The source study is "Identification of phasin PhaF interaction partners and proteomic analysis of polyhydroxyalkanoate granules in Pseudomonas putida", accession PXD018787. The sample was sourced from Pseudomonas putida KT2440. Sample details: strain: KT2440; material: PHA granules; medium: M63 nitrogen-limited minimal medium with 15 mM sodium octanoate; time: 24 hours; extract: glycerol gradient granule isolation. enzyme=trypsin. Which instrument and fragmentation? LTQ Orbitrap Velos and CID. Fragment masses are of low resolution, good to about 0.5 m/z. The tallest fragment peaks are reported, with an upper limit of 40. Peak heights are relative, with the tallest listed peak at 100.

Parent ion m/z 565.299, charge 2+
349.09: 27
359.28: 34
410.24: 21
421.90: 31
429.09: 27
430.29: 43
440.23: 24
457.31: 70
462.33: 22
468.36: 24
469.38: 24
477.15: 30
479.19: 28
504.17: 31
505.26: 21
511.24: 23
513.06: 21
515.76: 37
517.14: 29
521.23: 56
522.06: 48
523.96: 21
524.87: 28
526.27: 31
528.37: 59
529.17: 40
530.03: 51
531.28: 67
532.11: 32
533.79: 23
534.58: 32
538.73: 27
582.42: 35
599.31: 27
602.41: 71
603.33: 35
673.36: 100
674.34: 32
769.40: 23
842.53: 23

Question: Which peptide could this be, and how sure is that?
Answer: GDVNAAATALAR (0.99)

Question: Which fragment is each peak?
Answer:
y3	359.28
y4	430.29
y5	531.28
y6	602.41
y7	673.36
b5	457.31
b6	528.37
b7	599.31
b5-NH3	440.23
b6-NH3	511.24
y6 13C	603.33
y7 13C	674.34

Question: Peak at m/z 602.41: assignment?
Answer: Ion: y6. m/z: 602.41. Corresponds to the last 6 residues (ATALAR), charge 1+.

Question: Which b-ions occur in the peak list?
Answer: b5, b6 and b7.

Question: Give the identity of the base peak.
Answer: That's y7 at m/z 673.36, in other words the last 7 residues (AATALAR), charge 1+.

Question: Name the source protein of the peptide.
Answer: Lipoprotein (PP_0116, Q88RL3), residues 92 to 103.